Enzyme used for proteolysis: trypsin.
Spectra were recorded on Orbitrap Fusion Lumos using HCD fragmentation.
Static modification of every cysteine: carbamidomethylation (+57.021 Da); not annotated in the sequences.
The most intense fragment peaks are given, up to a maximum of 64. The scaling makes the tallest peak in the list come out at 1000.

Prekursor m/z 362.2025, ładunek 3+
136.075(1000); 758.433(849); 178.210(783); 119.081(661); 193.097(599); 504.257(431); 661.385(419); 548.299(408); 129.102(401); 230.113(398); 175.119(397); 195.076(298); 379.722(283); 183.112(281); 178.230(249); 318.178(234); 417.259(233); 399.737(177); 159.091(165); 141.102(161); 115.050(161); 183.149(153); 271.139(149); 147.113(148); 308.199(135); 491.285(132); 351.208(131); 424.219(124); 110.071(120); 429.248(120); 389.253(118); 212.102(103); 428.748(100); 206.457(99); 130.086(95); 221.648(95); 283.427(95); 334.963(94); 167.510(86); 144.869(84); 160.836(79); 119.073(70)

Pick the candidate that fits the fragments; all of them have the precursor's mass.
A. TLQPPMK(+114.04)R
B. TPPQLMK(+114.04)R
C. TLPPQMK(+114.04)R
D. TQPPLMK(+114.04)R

Answer: D, TQPPLMK(+114.04)R. Compare the matched b and y ions: 3 for A, 5 for B, 3 for C and 8 for D.

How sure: firm, 99%
Identified fragments: y1 (175.119); y2 (417.259); y3 (548.299); y4 (661.385); y5 (758.433); y5(2+) (379.722); b2 (230.113); b4 (424.219); b2-18 (212.102); int. PPL (308.199)